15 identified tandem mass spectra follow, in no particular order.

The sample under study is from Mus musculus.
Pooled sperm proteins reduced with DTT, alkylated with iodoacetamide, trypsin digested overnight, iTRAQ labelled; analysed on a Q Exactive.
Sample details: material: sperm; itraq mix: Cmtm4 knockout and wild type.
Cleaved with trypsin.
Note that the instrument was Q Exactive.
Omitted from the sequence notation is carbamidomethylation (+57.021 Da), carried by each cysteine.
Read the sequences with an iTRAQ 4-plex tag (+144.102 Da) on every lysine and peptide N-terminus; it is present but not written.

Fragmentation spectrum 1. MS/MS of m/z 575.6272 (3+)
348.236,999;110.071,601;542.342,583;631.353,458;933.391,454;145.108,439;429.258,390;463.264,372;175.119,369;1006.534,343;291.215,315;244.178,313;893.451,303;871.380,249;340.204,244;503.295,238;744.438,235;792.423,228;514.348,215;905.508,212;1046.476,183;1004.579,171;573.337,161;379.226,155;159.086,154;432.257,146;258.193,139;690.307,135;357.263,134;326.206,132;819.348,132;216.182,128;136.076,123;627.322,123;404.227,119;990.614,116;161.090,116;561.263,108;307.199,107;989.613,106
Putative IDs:
* NLGLHINEEEQER - very strong, 98%
Molecular formula: C69[13C]3H117N22[15N]O26 | Monoisotopic mass: 1723.8611 Da | Protein's organism: Mus musculus
Fragment assignments: {"110.071": "imm. H", "145.108": "intact tag", "175.119": "y1", "340.204": "b5^2", "429.258": "b3", "514.348": "a4", "542.342": "b4", "561.263": "y4", "690.307": "y5", "819.348": "y6", "933.391": "y7", "1046.476": "y8"}

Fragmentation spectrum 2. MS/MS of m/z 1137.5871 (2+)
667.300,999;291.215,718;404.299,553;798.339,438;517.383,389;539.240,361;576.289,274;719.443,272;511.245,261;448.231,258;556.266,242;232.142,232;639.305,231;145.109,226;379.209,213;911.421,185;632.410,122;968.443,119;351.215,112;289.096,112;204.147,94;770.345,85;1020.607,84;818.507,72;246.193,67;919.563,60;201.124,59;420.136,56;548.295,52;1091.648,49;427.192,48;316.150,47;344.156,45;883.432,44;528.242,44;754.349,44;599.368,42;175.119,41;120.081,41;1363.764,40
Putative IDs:
* SFCQMLGSQATTVSDILK - very strong, 99%
Molecular formula: C92[13C]6H164N24[15N]2O31S2 | Monoisotopic mass: 2273.1639 Da | Protein's organism: Mus musculus
Fragment assignments: {"120.081": "imm. F", "145.109": "intact tag", "201.124": "internal TV", "204.147": "a1", "232.142": "b1", "289.096": "internal CQ", "291.215": "y1", "316.150": "internal SDI", "344.156": "internal GSQA", "351.215": "a2", "379.209": "b2", "404.299": "y2", "420.136": "internal CQM", "511.245": "a3", "517.383": "y3", "539.240": "b3", "632.410": "y4", "639.305": "a4", "667.300": "b4", "719.443": "y5", "770.345": "a5", "798.339": "b5", "818.507": "y6", "883.432": "a6", "911.421": "b6", "919.563": "y7", "968.443": "b7", "1020.607": "y8", "1091.648": "y9", "1363.764": "y12"}

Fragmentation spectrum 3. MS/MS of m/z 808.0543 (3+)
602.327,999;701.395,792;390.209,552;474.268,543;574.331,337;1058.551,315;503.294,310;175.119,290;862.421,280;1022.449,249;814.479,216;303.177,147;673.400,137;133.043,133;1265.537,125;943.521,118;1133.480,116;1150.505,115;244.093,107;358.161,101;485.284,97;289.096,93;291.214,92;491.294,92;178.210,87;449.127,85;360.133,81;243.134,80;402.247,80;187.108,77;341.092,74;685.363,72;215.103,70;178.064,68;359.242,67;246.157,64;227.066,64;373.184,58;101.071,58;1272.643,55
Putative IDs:
* TLDQVLEDVDQCCQALSQR - very strong, 99%
Molecular formula: C95[13C]3H164N29[15N]O37S2 | Monoisotopic mass: 2421.1386 Da | Protein's organism: Mus musculus
Fragment assignments: {"101.071": "imm. Q", "133.043": "imm. C(cam)", "175.119": "y1", "187.108": "internal DV-CO", "215.103": "internal DV", "243.134": "internal LE", "244.093": "internal DQ", "246.157": "b1", "289.096": "internal QC", "303.177": "y2", "358.161": "internal LED", "359.242": "b2", "360.133": "internal CQA", "373.184": "y3-NH3", "390.209": "y3", "449.127": "internal QCC", "474.268": "b3", "485.284": "y4-H2O", "503.294": "y4", "574.331": "y5", "602.327": "b4", "673.400": "a5", "685.363": "y6-NH3", "701.395": "b5", "814.479": "b6", "862.421": "y7", "943.521": "b7", "1022.449": "y8", "1058.551": "b8", "1133.480": "y9-NH3", "1150.505": "y9", "1265.537": "y10", "1272.643": "b10"}

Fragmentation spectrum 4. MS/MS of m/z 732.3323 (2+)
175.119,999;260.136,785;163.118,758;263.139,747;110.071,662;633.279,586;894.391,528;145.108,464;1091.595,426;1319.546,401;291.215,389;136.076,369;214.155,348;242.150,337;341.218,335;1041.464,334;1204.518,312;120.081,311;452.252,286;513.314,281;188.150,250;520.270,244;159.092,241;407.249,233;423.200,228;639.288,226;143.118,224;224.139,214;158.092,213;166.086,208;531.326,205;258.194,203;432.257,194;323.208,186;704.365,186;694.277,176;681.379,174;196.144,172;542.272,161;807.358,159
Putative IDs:
* DYFSLMNCNR - very strong, 99%
Molecular formula: C59[13C]3H94N17[15N]O19S2 | Monoisotopic mass: 1462.6455 Da | Protein's organism: Mus musculus
Fragment assignments: {"120.081": "imm. F", "136.076": "imm. Y", "145.108": "intact tag", "158.092": "y1-NH3", "175.119": "y1", "260.136": "b1", "423.200": "b2", "542.272": "a3", "639.288": "b4-H2O", "694.277": "y5", "807.358": "y6", "894.391": "y7", "1041.464": "y8", "1204.518": "y9"}

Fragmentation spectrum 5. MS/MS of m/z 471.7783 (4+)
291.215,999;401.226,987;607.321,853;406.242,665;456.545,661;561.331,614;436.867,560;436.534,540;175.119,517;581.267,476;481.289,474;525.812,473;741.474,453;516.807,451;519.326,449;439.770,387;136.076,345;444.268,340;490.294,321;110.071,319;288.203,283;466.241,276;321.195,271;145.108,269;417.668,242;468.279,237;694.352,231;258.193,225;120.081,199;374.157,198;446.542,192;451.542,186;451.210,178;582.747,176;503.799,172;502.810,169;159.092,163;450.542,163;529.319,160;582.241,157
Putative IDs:
* RLDLVHTAALMLDK - very strong, 99%
Molecular formula: C78[13C]6H146N22[15N]2O22S | Monoisotopic mass: 1883.0906 Da | Protein's organism: Mus musculus
Fragment assignments: {"110.071": "imm. H", "145.108": "intact tag", "291.215": "y1", "406.242": "y2", "439.770": "b6^2", "481.289": "b7-H2O^2", "490.294": "b7^2", "516.807": "b8-H2O^2", "519.326": "y3", "525.812": "b8^2", "529.319": "b3", "561.331": "b9^2", "741.474": "b5"}

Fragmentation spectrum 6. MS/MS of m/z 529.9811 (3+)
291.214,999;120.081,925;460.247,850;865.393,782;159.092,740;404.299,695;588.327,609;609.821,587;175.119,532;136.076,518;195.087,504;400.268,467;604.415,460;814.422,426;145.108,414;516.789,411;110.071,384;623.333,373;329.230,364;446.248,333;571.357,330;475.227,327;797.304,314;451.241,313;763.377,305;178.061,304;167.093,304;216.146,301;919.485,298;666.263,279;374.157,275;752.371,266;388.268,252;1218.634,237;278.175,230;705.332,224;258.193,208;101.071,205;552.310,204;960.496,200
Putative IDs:
* SWLGPEAVSLLK - strong, 90%
Molecular formula: C69[13C]6H122N16[15N]2O19 | Monoisotopic mass: 1586.9276 Da | Protein's organism: Mus musculus
Fragment assignments: {"145.108": "intact tag", "159.092": "imm. W", "291.214": "y1", "404.299": "y2", "588.327": "b4", "604.415": "y4", "814.422": "b6"}

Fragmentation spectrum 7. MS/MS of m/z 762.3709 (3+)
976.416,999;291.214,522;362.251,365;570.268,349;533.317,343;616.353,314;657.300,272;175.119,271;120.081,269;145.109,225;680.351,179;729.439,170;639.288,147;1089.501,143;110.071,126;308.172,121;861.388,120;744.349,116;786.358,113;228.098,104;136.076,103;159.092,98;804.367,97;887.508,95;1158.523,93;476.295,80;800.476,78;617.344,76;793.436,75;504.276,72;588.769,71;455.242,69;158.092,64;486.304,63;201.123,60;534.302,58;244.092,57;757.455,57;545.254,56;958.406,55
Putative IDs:
* YFDSFGDLSSASAIM[+15.9949]GNAK - very strong, 99%
Molecular formula: C95[13C]6H153N23[15N]2O33S | Monoisotopic mass: 2284.0925 Da
Fragment assignments: {"120.081": "imm. F", "136.076": "imm. Y", "145.109": "intact tag", "201.123": "internal LS", "291.214": "y1", "308.172": "b1", "362.251": "y2", "455.242": "b2", "476.295": "y3", "533.317": "y4", "570.268": "b3", "616.353": "y5-CH4SO", "639.288": "b4-H2O", "657.300": "b4", "680.351": "y5", "729.439": "y6-CH4SO", "786.358": "b5-H2O", "793.436": "y6", "800.476": "y7-CH4SO", "804.367": "b5", "861.388": "b6", "887.508": "y8-CH4SO", "958.406": "b7-H2O", "976.416": "b7", "1089.501": "b8", "1158.523": "b9-H2O"}

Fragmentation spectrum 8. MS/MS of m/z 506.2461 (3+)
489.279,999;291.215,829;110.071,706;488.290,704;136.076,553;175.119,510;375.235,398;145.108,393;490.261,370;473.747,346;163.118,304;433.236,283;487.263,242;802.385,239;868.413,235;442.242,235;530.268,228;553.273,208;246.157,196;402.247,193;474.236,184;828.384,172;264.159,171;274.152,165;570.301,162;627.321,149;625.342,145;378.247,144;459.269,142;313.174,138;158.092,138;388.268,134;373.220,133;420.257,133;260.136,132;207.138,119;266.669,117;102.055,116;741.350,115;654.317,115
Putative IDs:
* DLNTTSSTSYQR - strong, 90%
Molecular formula: C59[13C]3H101N18[15N]O25 | Monoisotopic mass: 1515.7287 Da | Protein's organism: Mus musculus
Fragment assignments: {"136.076": "imm. Y", "145.108": "intact tag", "158.092": "y1-NH3", "175.119": "y1", "260.136": "b1", "373.220": "b2", "459.269": "a3", "487.263": "b3", "553.273": "y4", "570.301": "b4-H2O", "654.317": "y5", "741.350": "y6", "828.384": "y7"}

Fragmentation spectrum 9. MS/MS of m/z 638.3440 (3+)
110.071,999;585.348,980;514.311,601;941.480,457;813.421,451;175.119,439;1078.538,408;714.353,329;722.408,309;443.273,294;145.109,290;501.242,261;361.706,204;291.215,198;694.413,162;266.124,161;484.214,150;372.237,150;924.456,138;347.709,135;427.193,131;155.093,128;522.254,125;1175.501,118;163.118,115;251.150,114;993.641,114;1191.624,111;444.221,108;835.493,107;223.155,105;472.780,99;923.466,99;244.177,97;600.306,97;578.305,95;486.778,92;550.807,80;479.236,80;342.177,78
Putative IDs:
* VQAAAHIHQVNVGPGDR - very strong, 99%
Molecular formula: C79[13C]3H133N28[15N]O24 | Monoisotopic mass: 1912.0149 Da | Protein's organism: Mus musculus
Fragment assignments: {"110.071": "imm. H", "145.109": "intact tag", "175.119": "y1", "223.155": "internal HI-CO", "244.177": "b1", "251.150": "internal HI", "266.124": "internal HQ", "342.177": "internal QVN", "361.706": "b6^2", "372.237": "b2", "427.193": "y4-NH3", "443.273": "b3", "444.221": "y4", "479.236": "internal HQVN", "484.214": "y5-NH3", "486.778": "b8^2", "501.242": "y5", "514.311": "b4", "550.807": "b9^2", "585.348": "b5", "600.306": "y6", "694.413": "a6", "714.353": "y7", "722.408": "b6", "813.421": "y8", "835.493": "b7", "923.466": "y9-H2O", "924.456": "y9-NH3", "941.480": "y9", "1078.538": "y10", "1191.624": "y11"}

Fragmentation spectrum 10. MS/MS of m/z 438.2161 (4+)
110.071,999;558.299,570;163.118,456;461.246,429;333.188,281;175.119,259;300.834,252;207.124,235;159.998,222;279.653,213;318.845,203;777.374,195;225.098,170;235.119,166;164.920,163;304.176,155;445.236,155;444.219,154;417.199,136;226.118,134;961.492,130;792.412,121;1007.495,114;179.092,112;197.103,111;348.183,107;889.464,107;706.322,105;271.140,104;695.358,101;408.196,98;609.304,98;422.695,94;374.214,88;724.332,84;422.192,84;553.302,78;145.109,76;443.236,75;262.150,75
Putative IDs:
* MHSHSHPPHPQASR - very strong, 99%
Molecular formula: C71[13C]3H112N27[15N]O20S | Monoisotopic mass: 1748.8399 Da | Protein's organism: Mus musculus
Fragment assignments: {"110.071": "imm. H", "145.109": "intact tag", "175.119": "y1", "197.103": "internal HS-CO", "207.124": "internal HP-CO", "225.098": "internal HS", "226.118": "internal PQ", "235.119": "internal HP", "262.150": "y2", "271.140": "y5-NH3^2", "279.653": "y5^2", "333.188": "y3", "348.183": "y6^2", "422.192": "b6-H2O^2", "443.236": "y4-H2O", "444.219": "y4-NH3", "445.236": "y8^2", "461.246": "y4", "558.299": "y5", "695.358": "y6", "706.322": "b5-H2O", "724.332": "b5", "792.412": "y7", "889.464": "y8"}

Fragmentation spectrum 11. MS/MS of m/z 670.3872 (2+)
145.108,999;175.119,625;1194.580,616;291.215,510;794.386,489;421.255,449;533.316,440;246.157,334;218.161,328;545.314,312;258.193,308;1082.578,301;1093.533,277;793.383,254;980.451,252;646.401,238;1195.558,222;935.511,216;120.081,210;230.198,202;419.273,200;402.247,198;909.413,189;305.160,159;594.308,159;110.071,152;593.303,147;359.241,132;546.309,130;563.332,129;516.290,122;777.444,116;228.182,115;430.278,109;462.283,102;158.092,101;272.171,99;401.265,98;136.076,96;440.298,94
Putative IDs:
* IFGTMINQK - very strong, 99%
Molecular formula: C55[13C]6H102N14[15N]2O15S | Monoisotopic mass: 1338.7573 Da | Protein's organism: Mus musculus
Fragment assignments: {"120.081": "imm. F", "145.108": "intact tag", "230.198": "a1", "258.193": "b1", "291.215": "y1", "401.265": "y2-H2O", "402.247": "y2-NH3", "419.273": "y2", "462.283": "b3", "516.290": "y3-NH3", "533.316": "y3", "563.332": "b4", "646.401": "y4", "777.444": "y5", "935.511": "y7", "1082.578": "y8"}

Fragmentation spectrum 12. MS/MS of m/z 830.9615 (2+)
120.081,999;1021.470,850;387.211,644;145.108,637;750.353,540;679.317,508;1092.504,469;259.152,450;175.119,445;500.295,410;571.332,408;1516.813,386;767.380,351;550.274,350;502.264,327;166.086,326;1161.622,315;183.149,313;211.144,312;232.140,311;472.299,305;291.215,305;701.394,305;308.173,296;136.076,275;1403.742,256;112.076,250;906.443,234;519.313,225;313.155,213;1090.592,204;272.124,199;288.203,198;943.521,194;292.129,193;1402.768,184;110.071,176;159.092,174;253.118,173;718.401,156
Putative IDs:
* NAGLAFIELINEGR - very strong, 99%
Molecular formula: C71[13C]3H121N20[15N]O22 | Monoisotopic mass: 1659.9066 Da | Protein's organism: Mus musculus
Fragment assignments: {"120.081": "imm. F", "145.108": "intact tag", "175.119": "y1", "232.140": "y2", "259.152": "b1", "387.211": "b3", "472.299": "a4", "500.295": "b4", "571.332": "b5", "701.394": "y6", "718.401": "b6", "943.521": "y8", "1090.592": "y9", "1161.622": "y10", "1402.768": "y13"}

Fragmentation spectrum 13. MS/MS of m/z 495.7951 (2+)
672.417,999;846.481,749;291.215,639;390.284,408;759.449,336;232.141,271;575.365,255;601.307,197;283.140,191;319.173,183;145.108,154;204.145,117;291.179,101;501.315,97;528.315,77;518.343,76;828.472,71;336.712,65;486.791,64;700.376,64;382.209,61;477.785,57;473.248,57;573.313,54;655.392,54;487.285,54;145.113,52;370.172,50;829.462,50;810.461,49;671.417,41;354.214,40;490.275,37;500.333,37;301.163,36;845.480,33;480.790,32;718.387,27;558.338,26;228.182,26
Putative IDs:
* SSPGQVK - very strong, 99%
Molecular formula: C37[13C]6H75N11[15N]2O13 | Monoisotopic mass: 989.5749 Da | Protein's organism: Mus musculus
Fragment assignments: {"145.108": "intact tag", "204.145": "a1", "232.141": "b1", "283.140": "internal PGQ", "291.179": "a2", "291.215": "y1", "301.163": "b2-H2O", "319.173": "b2", "336.712": "y5^2", "370.172": "internal SPGQ", "382.209": "internal PGQV", "390.284": "y2", "473.248": "b4", "486.791": "parent-H2O^2", "487.285": "parent-NH3^2", "500.333": "y3-H2O", "501.315": "y3-NH3", "518.343": "y3", "558.338": "y4-NH3", "573.313": "a5", "575.365": "y4", "601.307": "b5", "655.392": "y5-NH3", "672.417": "y5", "700.376": "b6", "759.449": "y6"}

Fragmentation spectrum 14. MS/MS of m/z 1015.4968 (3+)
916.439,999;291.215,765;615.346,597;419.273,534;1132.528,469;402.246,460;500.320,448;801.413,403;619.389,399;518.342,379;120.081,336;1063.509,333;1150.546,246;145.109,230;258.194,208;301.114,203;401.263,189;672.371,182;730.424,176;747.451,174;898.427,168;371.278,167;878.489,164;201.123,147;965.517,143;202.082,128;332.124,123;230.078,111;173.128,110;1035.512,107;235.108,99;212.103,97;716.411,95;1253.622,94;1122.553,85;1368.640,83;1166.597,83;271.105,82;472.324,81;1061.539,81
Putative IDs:
* LLEDGEDFSLNDALDSSNSMQTVQK - strong, 90%
Molecular formula: C122[13C]6H206N32[15N]2O49S | Monoisotopic mass: 3043.4536 Da | Protein's organism: Mus musculus
Fragment assignments: {"120.081": "imm. F", "145.109": "intact tag", "173.128": "internal SL-CO", "201.123": "internal SL", "202.082": "internal SN", "230.078": "internal ND", "235.108": "internal FS", "258.194": "b1", "291.215": "y1", "301.114": "internal NDA", "371.278": "b2", "401.263": "y2-H2O", "402.246": "y2-NH3", "419.273": "y2", "472.324": "a3", "500.320": "b3", "518.342": "y3", "615.346": "b4", "619.389": "y4", "672.371": "b5", "730.424": "y5-NH3", "747.451": "y5", "801.413": "b6", "878.489": "y6", "898.427": "b7-H2O", "916.439": "b7", "965.517": "y7", "1035.512": "a8", "1063.509": "b8", "1132.528": "b9-H2O", "1150.546": "b9", "1166.597": "y9", "1253.622": "y10"}

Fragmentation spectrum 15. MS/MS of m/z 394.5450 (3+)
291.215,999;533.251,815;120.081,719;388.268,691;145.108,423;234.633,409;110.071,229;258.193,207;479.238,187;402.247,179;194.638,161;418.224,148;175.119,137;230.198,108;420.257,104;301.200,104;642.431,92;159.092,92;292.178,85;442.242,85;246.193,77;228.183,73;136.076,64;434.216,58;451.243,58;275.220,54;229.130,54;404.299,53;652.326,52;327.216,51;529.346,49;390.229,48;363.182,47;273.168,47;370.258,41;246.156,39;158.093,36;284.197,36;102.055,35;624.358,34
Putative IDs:
* LCDFNPK - strong, 85%
* other - very weak, 15%
Molecular formula: C47[13C]6H84N12[15N]2O14S | Monoisotopic mass: 1180.6154 Da
Fragment assignments: {"120.081": "imm. F", "145.108": "intact tag", "194.638": "y2^2", "230.198": "a1", "258.193": "b1", "291.215": "y1", "370.258": "y2-H2O", "388.268": "y2", "390.229": "a2", "418.224": "b2", "533.251": "b3"}